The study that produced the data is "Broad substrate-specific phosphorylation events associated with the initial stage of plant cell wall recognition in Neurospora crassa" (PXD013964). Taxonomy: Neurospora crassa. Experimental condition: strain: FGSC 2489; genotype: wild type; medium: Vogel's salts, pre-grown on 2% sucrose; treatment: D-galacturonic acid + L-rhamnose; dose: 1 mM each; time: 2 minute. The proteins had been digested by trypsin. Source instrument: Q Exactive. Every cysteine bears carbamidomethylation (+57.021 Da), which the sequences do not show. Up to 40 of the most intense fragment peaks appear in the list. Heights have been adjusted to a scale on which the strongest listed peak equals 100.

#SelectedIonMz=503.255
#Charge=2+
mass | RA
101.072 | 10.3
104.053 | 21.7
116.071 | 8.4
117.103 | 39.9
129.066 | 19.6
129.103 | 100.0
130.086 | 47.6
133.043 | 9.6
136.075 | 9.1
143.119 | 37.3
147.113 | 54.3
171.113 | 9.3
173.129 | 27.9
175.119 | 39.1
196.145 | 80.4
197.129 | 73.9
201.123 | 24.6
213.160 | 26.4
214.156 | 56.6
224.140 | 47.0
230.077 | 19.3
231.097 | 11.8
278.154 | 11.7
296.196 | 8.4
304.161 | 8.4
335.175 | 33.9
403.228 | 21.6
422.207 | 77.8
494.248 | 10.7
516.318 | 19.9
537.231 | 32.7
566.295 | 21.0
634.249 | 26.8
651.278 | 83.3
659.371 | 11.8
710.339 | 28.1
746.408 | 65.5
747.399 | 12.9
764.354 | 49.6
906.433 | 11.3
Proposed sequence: QLINDSGMK
Estimated confidence: 99%
Modifications: none | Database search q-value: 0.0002 | Measured neutral mass: 1004.495 Da | Stretches of unproven order: Q1-L2
Fragment assignments: y1 (147.113); y2 (278.154); y3 (335.175); y4 (422.207); y5 (537.231); y6 (651.278); y7 (764.354); y1-H2O (129.103); y1-NH3 (130.086); y6-NH3 (634.249); b2-H2O (224.140); b5-H2O (566.295); a1 (101.072); a2 (214.156); precursor-H2O++ (494.248); internal-ND (230.077); imm M (104.053)